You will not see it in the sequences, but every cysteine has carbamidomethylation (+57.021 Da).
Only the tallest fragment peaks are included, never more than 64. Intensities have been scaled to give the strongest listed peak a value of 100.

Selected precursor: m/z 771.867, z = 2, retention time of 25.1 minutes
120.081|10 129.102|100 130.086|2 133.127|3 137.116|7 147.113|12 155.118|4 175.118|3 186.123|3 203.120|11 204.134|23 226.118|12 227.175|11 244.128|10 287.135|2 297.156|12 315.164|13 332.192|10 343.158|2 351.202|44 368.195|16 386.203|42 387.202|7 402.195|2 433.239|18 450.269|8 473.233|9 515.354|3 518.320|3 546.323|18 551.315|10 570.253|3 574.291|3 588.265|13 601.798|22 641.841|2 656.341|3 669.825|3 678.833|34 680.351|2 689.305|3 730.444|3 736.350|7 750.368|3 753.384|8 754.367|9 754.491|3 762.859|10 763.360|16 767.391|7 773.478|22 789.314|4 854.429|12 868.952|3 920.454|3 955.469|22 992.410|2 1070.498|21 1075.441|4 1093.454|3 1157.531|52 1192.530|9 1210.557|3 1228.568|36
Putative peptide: ADKASDTSSETVFGK
ID confidence: near certain
Next best: none
Modified residues: none
Chemical formula: C64H103N17O27
Backbone bonds with an ion: 14 of 14
Observed mass: 1541.719 Da
Order not shown by the fragments: none
Peaks accounted for:
129.102 → y1-H2O
1157.531 → y11
351.202 → y3
386.203 → b4
1228.568 → y12
678.833 → y13²⁺
204.134 → y2
955.469 → y9
1070.498 → y10
433.239 → y4-NH3
368.195 → b4-H2O
763.360 → precursor-NH3²⁺
315.164 → b3
588.265 → b6
297.156 → b3-H2O
147.113 → y1
854.429 → y8
762.859 → precursor-H2O²⁺
244.128 → internal DK
120.081 → immonium F
551.315 → y5
473.233 → b5
1192.530 → b12
450.269 → y4
767.391 → y7
736.350 → y14²⁺
1075.441 → b11-H2O
186.123 → y2-H2O
1093.454 → b11
669.825 → y13-H2O²⁺
750.368 → y7-NH3
689.305 → b7
1210.557 → y12-H2O
570.253 → b6-H2O
680.351 → y6
992.410 → b10
402.195 → internal DKAS
130.086 → y1-NH3

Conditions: Species: Homo sapiens. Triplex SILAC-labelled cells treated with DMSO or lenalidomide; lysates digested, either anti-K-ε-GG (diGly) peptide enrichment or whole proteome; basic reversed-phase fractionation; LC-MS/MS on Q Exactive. Recorded for this sample: extract: whole proteome; method: triplex SILAC (light/medium/heavy), basic reversed-phase fractionation, Q Exactive; silac mix: light lenalidomide 1 uM, medium lenalidomide 10 uM, heavy DMSO; fraction: 09. Proteins were cut into peptides with trypsin. Fragmentation mode: HCD.